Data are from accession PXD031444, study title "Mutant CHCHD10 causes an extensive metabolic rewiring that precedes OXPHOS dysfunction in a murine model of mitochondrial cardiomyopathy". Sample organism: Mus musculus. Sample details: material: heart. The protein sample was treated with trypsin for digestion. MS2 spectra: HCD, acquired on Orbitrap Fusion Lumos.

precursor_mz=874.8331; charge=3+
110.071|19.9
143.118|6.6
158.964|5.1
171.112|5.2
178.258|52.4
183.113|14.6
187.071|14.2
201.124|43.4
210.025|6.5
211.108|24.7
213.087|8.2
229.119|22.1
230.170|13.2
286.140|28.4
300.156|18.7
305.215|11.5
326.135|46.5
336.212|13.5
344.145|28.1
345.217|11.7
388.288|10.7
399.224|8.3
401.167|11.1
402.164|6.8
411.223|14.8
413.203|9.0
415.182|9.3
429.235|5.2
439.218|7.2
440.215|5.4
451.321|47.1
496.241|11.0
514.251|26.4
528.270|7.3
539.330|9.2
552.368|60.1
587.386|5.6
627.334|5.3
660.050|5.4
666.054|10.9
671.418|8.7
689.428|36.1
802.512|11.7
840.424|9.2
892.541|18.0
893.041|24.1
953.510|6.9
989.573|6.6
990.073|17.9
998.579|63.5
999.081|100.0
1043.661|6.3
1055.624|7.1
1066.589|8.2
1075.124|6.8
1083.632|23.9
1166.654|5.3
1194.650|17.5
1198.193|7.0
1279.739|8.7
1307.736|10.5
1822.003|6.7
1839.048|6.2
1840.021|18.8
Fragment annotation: y1 at 451.321, y2 at 552.368, y3 at 689.428, y3^2+ at 345.217, y4 at 802.512, y6 at 1043.661, y13^2+ at 892.541, y15^2+ at 998.579, y17^2+ at 1083.632, b2 at 229.119, b3 at 344.145, b5 at 514.251, b6 at 627.334, y3-H2O at 671.418, y3-H2O^2+ at 336.212, y15-H2O^2+ at 989.573, y15-NH3^2+ at 990.073, y17-NH3^2+ at 1075.124, b2-H2O at 211.108, b3-H2O at 326.135, b4-H2O at 439.218, b5-H2O at 496.241, a2 at 201.124, internal IG-CO at 143.118, internal IG at 171.112, internal DA at 187.071, internal PD at 213.087, internal DIG at 286.140, internal DIGI at 399.224, immonium H at 110.071, tag ion at 305.215, y13^2+ 13C at 893.041, y15^2+ 13C at 999.081
Candidate peptides:
1) EVDIGIPDATGRLEILQIHTK(tmtpro), confident
Mods: a TMTpro tag on K21; Formula: C110[13C]7H197N29[15N]2O36; Calculated mass: 2621.4713 Da; Mass error: +2.3 ppm; Matched intensity: 70%; Protein match: Transitional endoplasmic reticulum ATPase (Vcp, Q01853); Location: 366-386; Observed mass: 2621.477 Da